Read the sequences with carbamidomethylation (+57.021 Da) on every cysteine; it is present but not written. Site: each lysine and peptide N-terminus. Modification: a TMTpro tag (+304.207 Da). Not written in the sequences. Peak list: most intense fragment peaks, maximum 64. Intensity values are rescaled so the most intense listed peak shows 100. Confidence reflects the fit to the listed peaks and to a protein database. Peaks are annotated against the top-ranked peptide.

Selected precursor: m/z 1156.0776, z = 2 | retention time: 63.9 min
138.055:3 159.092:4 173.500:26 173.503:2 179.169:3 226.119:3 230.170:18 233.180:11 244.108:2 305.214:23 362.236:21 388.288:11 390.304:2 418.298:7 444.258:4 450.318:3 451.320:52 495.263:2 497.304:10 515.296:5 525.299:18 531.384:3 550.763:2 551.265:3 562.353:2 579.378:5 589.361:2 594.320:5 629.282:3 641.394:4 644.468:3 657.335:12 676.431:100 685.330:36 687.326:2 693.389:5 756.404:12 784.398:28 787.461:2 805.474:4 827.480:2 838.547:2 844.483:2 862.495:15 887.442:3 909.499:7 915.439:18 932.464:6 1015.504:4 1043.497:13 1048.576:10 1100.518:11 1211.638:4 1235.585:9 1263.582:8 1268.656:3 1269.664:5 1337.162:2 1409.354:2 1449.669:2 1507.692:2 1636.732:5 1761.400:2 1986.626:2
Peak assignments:
W immonium	159.092
internal PQ	226.119
internal WG	244.108
cleaved tag	305.214
b1	362.236
y1	451.320
a2	497.304
b2	525.299
y2-NH3	562.353
y2	579.378
a3	657.335
y3	676.431
b3	685.330
a4	756.404
b4	784.398
y4-H2O	787.461
y4	805.474
y5-H2O	844.483
y5	862.495
a5	887.442
b5	915.439
a6	1015.504
b6	1043.497
y6	1048.576
b7	1100.518
y7	1211.638
a8	1235.585
b8	1263.582
y8	1268.656
b9	1449.669
Best hit: GYCVMQGYWGEPQK, near certain
Modifications: only the fixed ones | Elemental formula: C92[13C]14H157N21[15N]4O28S2 | Share of listed intensity explained: 72% | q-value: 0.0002

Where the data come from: Species: Rattus norvegicus. Recorded for this sample: material: whole brain. For digestion, trypsin was used. For these measurements the instrument was Orbitrap Fusion and fragmentation was done by HCD.